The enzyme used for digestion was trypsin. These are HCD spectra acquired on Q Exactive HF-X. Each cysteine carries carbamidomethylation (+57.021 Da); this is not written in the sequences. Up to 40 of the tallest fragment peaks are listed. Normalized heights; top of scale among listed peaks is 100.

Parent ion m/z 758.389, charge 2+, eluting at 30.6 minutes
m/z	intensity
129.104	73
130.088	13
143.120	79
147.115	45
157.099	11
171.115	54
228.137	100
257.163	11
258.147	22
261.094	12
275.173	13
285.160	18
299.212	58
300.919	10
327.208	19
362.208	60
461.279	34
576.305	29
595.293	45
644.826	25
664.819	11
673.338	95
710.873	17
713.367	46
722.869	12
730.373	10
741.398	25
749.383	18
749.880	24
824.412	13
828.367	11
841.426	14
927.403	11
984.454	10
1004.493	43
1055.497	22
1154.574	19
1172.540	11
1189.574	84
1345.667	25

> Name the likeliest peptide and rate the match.
AVGVGQYQHDVSQK
Estimated confidence: 99%

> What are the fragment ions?
mz,ion
129.104,y1-H2O
130.088,y1-NH3
143.120,a2
147.115,y1
157.099,internal-VG
171.115,b2
228.137,b3
257.163,y2-H2O
258.147,y2-NH3
275.173,y2
285.160,internal-VGQ
299.212,a4
327.208,b4
362.208,y3
461.279,y4
576.305,y5
595.293,y10²⁺
644.826,y11²⁺
664.819,y12-NH3²⁺
673.338,y12²⁺
713.367,y6
722.869,y13²⁺
749.383,p-H2O²⁺
749.880,p-NH3²⁺
841.426,y7
1004.493,y8
1055.497,b10
1154.574,b11
1172.540,y10-NH3
1189.574,y10
1345.667,y12